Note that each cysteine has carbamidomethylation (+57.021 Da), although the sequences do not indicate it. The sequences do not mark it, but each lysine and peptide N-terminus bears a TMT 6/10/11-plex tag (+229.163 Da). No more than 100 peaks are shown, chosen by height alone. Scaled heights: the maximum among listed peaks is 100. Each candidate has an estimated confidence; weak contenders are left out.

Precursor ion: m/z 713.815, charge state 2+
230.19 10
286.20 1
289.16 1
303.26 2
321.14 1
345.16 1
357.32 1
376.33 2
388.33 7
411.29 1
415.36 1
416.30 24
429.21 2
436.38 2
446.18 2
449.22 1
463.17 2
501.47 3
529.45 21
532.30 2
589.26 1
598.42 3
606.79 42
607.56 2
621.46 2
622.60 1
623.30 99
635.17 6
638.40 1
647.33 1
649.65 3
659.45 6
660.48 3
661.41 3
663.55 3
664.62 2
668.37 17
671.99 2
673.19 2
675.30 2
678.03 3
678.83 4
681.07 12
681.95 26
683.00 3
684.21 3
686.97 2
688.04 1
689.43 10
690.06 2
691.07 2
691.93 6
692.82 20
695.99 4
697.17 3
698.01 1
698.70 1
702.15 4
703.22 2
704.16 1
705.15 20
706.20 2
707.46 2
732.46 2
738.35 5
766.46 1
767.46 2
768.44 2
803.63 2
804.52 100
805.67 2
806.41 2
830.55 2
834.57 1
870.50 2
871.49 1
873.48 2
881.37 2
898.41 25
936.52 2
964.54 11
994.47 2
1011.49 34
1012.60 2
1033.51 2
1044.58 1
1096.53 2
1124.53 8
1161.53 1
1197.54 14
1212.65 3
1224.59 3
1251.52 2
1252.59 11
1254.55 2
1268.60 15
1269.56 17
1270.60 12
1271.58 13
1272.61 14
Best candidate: WICDCCQR (very high)
Modifications: only the fixed ones; Molecular formula: C55[13C]4H92N17[15N]O17S3; Calculated mass: 1425.6155 Da; Explained intensity: 53%; Bond coverage: 7 of 7; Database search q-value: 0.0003; Source protein: PHD finger protein 10 (PHF10, Q8WUB8); Protein positions: 473-480; Taxon: Homo sapiens
Fragment assignments:
804.52  b4
623.30  y4
1011.49  y7
898.41  y6
416.30  b1
529.45  b2
705.15  precursor-H2O(2+)
964.54  b5
1252.59  b7
689.43  b3
1124.53  b6
388.33  a1
738.35  y5
501.47  a2
661.41  a3
1224.59  a7
936.52  a5
463.17  y3
1096.53  a6
1012.60  y7 isotope
805.67  b4 isotope

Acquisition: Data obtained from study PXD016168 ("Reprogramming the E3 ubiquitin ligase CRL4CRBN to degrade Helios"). The specimen is from Homo sapiens. Sample conditions: run type: fraction series; strain: Jurkat; material: cells; health: T-cell acute lymphoblastic leukemia cell line; time: 4 hours; tmt channels: vehicle (DMSO) x3, ALV1 1 µM, ALV2 1 µM; fraction: 13. Peptides were generated by digestion with trypsin. Acquisition details: instrument Orbitrap Fusion Lumos, fragmentation CID. Fragments were measured at unit resolution, so match them within 0.5 m/z.